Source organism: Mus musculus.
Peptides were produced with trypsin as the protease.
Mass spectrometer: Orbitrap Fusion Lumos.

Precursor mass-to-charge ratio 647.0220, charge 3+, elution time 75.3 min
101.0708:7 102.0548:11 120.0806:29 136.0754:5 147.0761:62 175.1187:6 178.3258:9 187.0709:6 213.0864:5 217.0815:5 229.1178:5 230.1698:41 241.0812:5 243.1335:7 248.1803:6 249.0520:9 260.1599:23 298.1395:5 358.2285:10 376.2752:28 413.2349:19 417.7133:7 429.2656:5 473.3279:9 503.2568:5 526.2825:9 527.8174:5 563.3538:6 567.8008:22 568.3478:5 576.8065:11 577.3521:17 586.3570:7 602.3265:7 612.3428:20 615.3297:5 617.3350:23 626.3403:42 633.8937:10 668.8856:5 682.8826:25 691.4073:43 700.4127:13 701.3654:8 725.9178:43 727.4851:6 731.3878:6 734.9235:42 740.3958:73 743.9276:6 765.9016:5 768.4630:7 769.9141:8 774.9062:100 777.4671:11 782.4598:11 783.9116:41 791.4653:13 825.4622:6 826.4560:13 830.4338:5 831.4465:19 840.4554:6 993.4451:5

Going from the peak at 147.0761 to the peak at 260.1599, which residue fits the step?
With a residue mass of 113.0841, leucine or isoleucine (L/I) matches the gap of 113.0838.

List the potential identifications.
[+229.1629]-S[+79.9663]AK[+229.1629]PETVIDSLLQ
Confidence: near certain

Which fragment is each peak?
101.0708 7 Q immonium
102.0548 11 E immonium
120.0806 29 ?
136.0754 5 ?
147.0761 62 y1
175.1187 6 ?
178.3258 9 ?
187.0709 6 ?
213.0864 5 ?
217.0815 5 ?
229.1178 5 int(ID)
230.1698 41 tag ion
241.0812 5 ?
243.1335 7 y2-NH3
248.1803 6 ?
249.0520 9 ?
260.1599 23 y2
298.1395 5 ?
358.2285 10 ?
376.2752 28 ?
413.2349 19 b3++
417.7133 7 ?
429.2656 5 ?
473.3279 9 ?
503.2568 5 ?
526.2825 9 b5++
527.8174 5 b6-H3PO4++
563.3538 6 ?
567.8008 22 b6-H2O++
568.3478 5 ?
576.8065 11 b6++
577.3521 17 b7-H3PO4++
586.3570 7 ?
602.3265 7 ?
612.3428 20 ?
615.3297 5 ?
617.3350 23 b7-H2O++
626.3403 42 b7++
633.8937 10 b8-H3PO4++
668.8856 5 ?
682.8826 25 b8++
691.4073 43 b9-H3PO4++
700.4127 13 ?
701.3654 8 ?
725.9178 43 ?
727.4851 6 b3-H3PO4
731.3878 6 b9-H2O++
734.9235 42 b10-H3PO4++
740.3958 73 b9++
743.9276 6 ?
765.9016 5 ?
768.4630 7 ?
769.9141 8 ?
774.9062 100 b10-H2O++
777.4671 11 ?
782.4598 11 ?
783.9116 41 b10++
791.4653 13 b11-H3PO4++
825.4622 6 b3
826.4560 13 ?
830.4338 5 ?
831.4465 19 b11-H2O++
840.4554 6 b11++
993.4451 5 ?

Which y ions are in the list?
y1 and y2.

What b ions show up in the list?
b3, b5, b6, b7, b8, b9, b10 and b11.